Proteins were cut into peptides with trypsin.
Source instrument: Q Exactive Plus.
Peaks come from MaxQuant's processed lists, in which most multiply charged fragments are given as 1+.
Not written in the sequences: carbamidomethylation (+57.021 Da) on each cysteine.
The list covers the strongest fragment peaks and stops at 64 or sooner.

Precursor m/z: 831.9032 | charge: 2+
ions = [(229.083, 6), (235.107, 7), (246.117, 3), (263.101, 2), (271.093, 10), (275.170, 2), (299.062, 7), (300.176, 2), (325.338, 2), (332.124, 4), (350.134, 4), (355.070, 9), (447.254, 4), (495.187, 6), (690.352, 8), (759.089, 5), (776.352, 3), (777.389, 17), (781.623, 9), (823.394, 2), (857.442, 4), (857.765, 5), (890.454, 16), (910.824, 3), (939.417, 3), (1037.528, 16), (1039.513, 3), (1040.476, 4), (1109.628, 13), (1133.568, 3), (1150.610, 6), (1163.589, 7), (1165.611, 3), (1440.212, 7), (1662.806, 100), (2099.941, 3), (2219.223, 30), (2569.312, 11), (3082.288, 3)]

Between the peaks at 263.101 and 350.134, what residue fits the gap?
Between the peaks lies a gap of 87.033, matching serine (S), for which the residue mass is 87.032.

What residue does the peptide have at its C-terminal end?
Residue: lysine (K).

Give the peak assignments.
235.107 is a2, 263.101 is b2, 275.170 is y2, 332.124 is b3-H2O, 350.134 is b3, 447.254 is y4, 495.187 is b4-H2O, 823.394 is prec-NH3^2, 890.454 is y8, 1037.528 is y9, 1133.568 is y10-NH3, 1150.610 is y10

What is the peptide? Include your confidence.
DFSYIFAKDEATQK (confidence 99%)

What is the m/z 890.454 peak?
m/z 890.454 corresponds to y8, i.e. the last 8 residues (AKDEATQK), charge 1+.

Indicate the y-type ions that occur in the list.
y2, y4, y8, y9 and y10.

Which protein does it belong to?
Outer membrane protein assembly factor BamB, contains PQQ-like beta-propeller repeat (SAMN05444388_103221, A0A1M5KWL2), residues 567 to 580.

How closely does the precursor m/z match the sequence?
m/z (calc) = 831.9041; error = -1.1 ppm.